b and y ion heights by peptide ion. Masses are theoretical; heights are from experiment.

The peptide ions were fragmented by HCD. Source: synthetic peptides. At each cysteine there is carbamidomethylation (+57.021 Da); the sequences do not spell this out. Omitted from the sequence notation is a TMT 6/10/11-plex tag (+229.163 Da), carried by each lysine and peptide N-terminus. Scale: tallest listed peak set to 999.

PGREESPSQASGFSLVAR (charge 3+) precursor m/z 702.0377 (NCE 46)
1) 175.119: 999 = y1
2) 246.156: 170 = y2
3) 270.676: 170 = b3^2+
4) 335.198: 70 = b4^2+
5) 384.244: 110 = b2
6) 399.719: 210 = b5^2+
7) 443.235: 140 = b6^2+
8) 458.309: 70 = y4
9) 491.761: 90 = b7^2+
10) 535.277: 170 = b8^2+
11) 545.341: 190 = y5
12) 599.307: 310 = b9^2+
13) 634.825: 180 = b10^2+
14) 678.341: 170 = b11^2+
15) 692.409: 80 = y6
16) 706.852: 230 = b12^2+
17) 749.430: 200 = y7
18) 780.386: 70 = b13^2+
19) 798.431: 90 = b5
20) 836.462: 350 = y8
21) 885.463: 60 = b6
22) 907.500: 220 = y9
23) 1035.558: 60 = y10
24) 1069.548: 50 = b8
25) 1122.590: 90 = y11
26) 1219.643: 90 = y12

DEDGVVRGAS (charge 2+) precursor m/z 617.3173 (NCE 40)
1) 106.050: 30 = y1
2) 345.197: 270 = b1
3) 390.210: 70 = y4
4) 474.240: 140 = b2
5) 489.278: 50 = y5
6) 500.767: 220 = b7^2+
7) 529.277: 110 = b8^2+
8) 564.796: 60 = b9^2+
9) 589.267: 599 = b3
10) 645.368: 999 = y7
11) 646.288: 440 = b4
12) 745.357: 749 = b5
13) 760.395: 140 = y8
14) 844.425: 230 = b6
15) 889.437: 260 = y9
16) 1057.548: 50 = b8

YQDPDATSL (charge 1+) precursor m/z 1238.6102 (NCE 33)
1) 393.234: 150 = b1
2) 521.292: 160 = b2
3) 603.298: 30 = y6
4) 636.319: 999 = b3
5) 848.399: 280 = b5
6) 919.436: 80 = b6
7) 1020.484: 60 = b7
8) 1107.516: 20 = b8

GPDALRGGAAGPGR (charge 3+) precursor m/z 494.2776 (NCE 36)
1) 165.100: 10 = y3^2+
2) 175.119: 310 = y1
3) 229.130: 30 = y5^2+
4) 232.140: 10 = y2
5) 287.192: 70 = b1
6) 329.193: 50 = y3
7) 386.215: 120 = y4
8) 399.720: 30 = y9^2+
9) 420.250: 110 = b6^2+
10) 448.761: 20 = b7^2+
11) 456.262: 30 = y10^2+
12) 457.252: 120 = y5
13) 477.272: 20 = b8^2+
14) 491.781: 999 = y11^2+
15) 499.271: 629 = b3
16) 512.790: 80 = b9^2+
17) 528.289: 50 = y6
18) 548.309: 110 = b10^2+
19) 549.294: 20 = y12^2+
20) 570.308: 340 = b4
21) 576.820: 519 = b11^2+
22) 585.310: 90 = y7
23) 597.821: 70 = y13^2+
24) 625.346: 60 = b12^2+
25) 642.332: 400 = y8
26) 653.857: 250 = b13^2+
27) 683.393: 90 = b5
28) 798.433: 10 = y9
29) 1152.632: 10 = b11